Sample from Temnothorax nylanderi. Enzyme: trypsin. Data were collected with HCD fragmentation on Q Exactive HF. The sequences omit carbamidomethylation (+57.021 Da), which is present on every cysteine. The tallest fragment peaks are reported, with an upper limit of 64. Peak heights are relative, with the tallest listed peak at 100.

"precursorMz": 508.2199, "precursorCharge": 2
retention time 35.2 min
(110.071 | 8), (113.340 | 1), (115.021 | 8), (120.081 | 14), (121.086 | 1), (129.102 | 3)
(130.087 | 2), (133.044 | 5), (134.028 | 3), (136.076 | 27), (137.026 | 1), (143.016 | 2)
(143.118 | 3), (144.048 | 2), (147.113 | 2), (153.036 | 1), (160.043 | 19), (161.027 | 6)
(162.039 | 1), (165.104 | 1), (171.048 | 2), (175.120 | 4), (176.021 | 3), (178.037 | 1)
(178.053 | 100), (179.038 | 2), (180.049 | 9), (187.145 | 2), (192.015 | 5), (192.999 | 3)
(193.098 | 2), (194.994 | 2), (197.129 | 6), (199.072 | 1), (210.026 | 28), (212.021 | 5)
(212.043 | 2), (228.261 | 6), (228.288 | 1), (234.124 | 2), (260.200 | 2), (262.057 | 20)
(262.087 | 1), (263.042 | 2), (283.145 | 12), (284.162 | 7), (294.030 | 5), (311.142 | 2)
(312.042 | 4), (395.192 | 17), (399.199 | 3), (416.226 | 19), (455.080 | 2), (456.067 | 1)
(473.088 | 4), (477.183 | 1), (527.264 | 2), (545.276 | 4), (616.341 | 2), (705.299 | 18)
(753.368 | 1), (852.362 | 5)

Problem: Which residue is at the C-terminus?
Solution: It is arginine (R).

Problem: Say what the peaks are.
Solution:
175.12 y1 +R
416.23 y4 +PGS
545.28 y5 +E
705.30 y6 +C
852.36 y7 +F
311.14 b2 +YF
399.20 y4-NH3
527.26 y5-H2O
283.15 a2
120.08 imm. F
133.04 imm. C(cam)
136.08 imm. Y
121.09 imm. F isotope

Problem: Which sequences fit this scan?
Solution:
1. YFCEPGSR (prob. 99%)

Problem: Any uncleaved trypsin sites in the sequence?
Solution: No, none.

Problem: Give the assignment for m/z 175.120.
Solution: m/z: 175.120 | Ion: y1 | Description: the last residue (R), charge 1+

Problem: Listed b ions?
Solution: b2.